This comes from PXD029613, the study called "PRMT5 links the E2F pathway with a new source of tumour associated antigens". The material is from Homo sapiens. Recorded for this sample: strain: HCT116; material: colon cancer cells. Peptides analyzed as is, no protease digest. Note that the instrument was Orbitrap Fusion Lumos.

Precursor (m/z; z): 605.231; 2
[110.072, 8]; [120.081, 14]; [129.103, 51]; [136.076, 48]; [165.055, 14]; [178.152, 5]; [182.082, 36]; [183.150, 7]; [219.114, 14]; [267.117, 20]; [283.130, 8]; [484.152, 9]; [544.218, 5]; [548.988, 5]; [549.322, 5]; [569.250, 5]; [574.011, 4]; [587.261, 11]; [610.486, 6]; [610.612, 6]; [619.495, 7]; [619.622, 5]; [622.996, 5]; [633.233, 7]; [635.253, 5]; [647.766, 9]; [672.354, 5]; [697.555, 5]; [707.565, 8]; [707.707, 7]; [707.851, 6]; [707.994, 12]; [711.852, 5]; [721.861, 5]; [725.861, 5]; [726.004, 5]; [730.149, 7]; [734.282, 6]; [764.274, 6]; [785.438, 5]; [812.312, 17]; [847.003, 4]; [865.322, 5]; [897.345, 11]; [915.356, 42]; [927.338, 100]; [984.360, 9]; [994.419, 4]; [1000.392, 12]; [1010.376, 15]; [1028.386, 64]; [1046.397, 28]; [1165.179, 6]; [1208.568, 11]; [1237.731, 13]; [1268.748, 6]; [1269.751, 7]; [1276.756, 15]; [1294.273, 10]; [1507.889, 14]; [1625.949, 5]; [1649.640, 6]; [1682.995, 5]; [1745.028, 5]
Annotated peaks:
mz,ion
136.076,immonium Y
182.082,y1
267.117,a2
283.130,y2
812.312,b6
897.345,y7-H2O
915.356,y7
927.338,b7
1000.392,a8
1010.376,b8-H2O
1028.386,b8
1046.397,y8
Proposed sequence: YMDRMDDTY
ID confidence: 99%
Mods: none
Calculated monoisotopic mass: 1208.4478 Da
Bond coverage: 5 of 8
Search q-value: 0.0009
Protein: Mucolipin-3 (MCOLN3, Q8TDD5)
Residues: 106-114
Taxon: Homo sapiens
Observed mass: 1208.447 Da
Order taken from the database: D3-D6